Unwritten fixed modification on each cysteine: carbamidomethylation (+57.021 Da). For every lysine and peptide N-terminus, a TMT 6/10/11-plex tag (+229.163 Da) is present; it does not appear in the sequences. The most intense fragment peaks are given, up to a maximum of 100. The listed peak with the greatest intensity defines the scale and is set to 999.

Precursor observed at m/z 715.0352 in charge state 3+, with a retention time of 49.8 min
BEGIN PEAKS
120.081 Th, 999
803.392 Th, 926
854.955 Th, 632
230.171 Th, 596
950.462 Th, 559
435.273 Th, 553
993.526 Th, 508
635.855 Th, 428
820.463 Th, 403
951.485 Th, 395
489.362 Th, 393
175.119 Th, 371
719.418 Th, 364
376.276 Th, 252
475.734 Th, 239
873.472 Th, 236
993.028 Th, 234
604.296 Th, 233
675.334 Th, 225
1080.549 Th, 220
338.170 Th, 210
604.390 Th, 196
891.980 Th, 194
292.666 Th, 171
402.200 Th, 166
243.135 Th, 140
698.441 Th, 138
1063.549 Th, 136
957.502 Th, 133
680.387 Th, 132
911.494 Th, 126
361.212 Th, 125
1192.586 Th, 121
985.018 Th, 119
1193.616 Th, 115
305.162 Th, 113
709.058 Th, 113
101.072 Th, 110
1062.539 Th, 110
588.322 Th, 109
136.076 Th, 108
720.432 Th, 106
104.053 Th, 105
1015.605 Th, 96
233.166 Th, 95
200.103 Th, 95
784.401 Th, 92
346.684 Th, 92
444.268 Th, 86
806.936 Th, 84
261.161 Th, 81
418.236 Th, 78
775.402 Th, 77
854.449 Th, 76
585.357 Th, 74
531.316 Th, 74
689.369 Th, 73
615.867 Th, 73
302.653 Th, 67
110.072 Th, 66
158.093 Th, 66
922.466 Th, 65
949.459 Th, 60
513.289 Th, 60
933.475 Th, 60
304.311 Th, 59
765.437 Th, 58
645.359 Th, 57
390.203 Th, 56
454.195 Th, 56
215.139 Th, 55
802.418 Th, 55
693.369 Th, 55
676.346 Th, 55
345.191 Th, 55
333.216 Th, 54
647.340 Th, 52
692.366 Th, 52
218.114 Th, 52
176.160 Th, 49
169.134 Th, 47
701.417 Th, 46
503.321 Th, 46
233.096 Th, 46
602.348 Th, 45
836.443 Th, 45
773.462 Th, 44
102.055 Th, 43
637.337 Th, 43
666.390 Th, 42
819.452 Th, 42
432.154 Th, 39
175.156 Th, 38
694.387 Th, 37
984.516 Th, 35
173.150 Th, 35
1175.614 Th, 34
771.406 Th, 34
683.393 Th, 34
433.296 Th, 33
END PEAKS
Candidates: {"DVCAQFLEMTDDKL": 0.99}
Molecular formula: C87[13C]8H153N19[15N]2O30S2
Theoretical neutral mass: 2142.0743 Da
Bond coverage: 12 of 13
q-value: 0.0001
Observed mass: 2142.084 Da
Order not fixed by the main ion series: K13-L14
Ions assigned: immonium Q = 101.072; immonium E = 102.055; immonium M = 104.053; immonium F = 120.081; intact tag = 230.171; b1 = 345.191; int. FLE = 390.203; b2 = 444.268; y2 = 489.362; y8-H2O²⁺ = 588.322; b3 = 604.296; y3 = 604.390; a4 = 647.340; b4 = 675.334; int. TDDK = 689.369; y4 = 719.418; a5 = 775.402; b5 = 803.392; y5 = 820.463; a6 = 922.466; b6 = 950.462; y7-H2O = 1062.539; b7 = 1063.549; y7 = 1080.549; y8-H2O = 1175.614; b8 = 1192.586; y8 = 1193.616

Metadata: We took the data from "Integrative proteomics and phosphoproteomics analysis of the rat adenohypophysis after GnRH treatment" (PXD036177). The analysed material came from Rattus norvegicus. Sample conditions: material: adenohypophysis; multiplexed conditions: negative control and GnRH (gonadorelin) treated. Digest: trypsin. Fragmentation: HCD; instrument: Q Exactive HF.